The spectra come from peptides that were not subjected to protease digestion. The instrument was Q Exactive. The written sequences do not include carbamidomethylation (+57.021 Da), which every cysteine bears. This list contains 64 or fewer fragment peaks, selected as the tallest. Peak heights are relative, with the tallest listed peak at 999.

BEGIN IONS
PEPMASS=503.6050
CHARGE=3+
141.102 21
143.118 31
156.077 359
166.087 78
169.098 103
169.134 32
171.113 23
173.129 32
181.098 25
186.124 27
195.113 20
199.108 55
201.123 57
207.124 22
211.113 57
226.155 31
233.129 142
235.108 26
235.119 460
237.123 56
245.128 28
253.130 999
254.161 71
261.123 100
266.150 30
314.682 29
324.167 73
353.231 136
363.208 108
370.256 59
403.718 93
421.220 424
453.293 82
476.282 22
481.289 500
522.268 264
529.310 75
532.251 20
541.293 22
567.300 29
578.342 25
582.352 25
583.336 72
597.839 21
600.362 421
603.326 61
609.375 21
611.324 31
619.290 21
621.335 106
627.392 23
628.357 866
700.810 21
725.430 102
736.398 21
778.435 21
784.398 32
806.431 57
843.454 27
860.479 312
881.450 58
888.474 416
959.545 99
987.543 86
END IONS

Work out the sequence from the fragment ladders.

The precursor at m/z 503.6050 with charge 3+ has a neutral mass of 1507.793 Da.

Series: y; read from: C-terminus; start: water plus a proton (19.018):
y1 156.077: +137.059 = H
y2 253.130: +97.053 = P
y3 324.167: +71.037 = A
y4 421.220: +97.053 = P
y5 522.268: +101.048 = T
y6 621.335: +99.067 = V
y7 784.398: +163.063 = Y
y8 881.450: +97.052 = P
Spacing between the final y ion and MH+: 627.35 = a gap, left open

The b series is read from the N-terminus and starts from a proton (1.007):
b2 254.161: +253.154 = a gap that may be P + R (this step gives no order)
b3 353.231: +99.070 = V
b4 481.289: +128.058 = Q
b5 628.357: +147.068 = F
b7 888.474: +260.117 = a gap that may be L/I + M(+15.99), or P + Y (this step gives no order)
b8 987.543: +99.069 = V

From these steps alone: [253.154 Da]VQFPYVTPAPH.

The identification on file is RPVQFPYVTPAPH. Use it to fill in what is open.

253.154: RP, 253.154 by calculation
Its calculated mass is 1507.794 Da, and the precursor gives 1507.793.

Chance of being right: 0.99
Ions assigned:
  141.102 int PA-CO
  156.077 y1
  169.098 int PA
  171.113 int TP-CO
  173.129 int VT-CO
  181.098 int TP-H2O
  199.108 int TP
  201.123 int VT
  211.113 y4 2+
  233.129 int PY-CO
  235.119 y2-H2O
  245.128 int FP
  253.130 y2
  254.161 b2
  261.123 int PY
  266.150 int PAP
  314.682 b5 2+
  324.167 y3
  353.231 b3
  363.208 b6 2+
  421.220 y4
  453.293 a4
  481.289 b4
  522.268 y5
  600.362 a5
  603.326 y6-H2O
  621.335 y6
  628.357 b5
  784.398 y7
  860.479 a7
  881.450 y8
  888.474 b7
  959.545 a8
  987.543 b8